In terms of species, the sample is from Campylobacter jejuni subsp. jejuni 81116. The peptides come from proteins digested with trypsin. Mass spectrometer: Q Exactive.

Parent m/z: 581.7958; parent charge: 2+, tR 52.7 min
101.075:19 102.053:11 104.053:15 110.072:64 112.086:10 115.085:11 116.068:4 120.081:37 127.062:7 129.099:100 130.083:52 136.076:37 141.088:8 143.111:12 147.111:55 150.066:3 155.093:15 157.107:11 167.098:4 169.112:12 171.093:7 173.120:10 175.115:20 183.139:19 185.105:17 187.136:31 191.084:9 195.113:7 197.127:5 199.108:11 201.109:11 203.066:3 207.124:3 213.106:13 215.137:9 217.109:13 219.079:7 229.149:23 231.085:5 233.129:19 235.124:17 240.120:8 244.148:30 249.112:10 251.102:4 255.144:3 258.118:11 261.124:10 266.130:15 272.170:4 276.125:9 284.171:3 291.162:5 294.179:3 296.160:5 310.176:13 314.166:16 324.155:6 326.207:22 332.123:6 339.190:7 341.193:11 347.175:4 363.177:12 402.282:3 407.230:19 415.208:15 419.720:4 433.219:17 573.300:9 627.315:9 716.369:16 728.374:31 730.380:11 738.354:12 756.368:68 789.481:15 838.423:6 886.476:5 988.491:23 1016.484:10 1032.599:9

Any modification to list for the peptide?
No.

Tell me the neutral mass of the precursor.
By the relation M = (m/z − 1.00728) × 2, M is 1161.577 Da.

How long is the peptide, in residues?
The peptide is 9 residues long.

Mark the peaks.
y1+ +K (147.111); y2+ +Y (310.176); y3+ +P (407.230); y6+ +PPE (730.380); y7+ +R (886.476); b3+ +EFR (433.219); b5++ +PP (314.166); b6+ +E (756.368); b8+ +PY (1016.484); b3-H2O+ (415.208); b6-H2O+ (738.354); a1+ (102.053); a6+ (728.374); a8+ (988.491); internal-PPE (324.155); Imm-R-NH3 (112.086); Imm-F (120.081); Imm-Y (136.076)

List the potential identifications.
EFRPPEPYK
Match confidence: 99%
Alternatives: none in contention

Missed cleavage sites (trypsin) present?
Missed sites: 0.

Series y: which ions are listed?
y1, y2, y3, y6 and y7.

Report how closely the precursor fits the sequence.
theoretical_mz=581.7982; error=-4.1 ppm.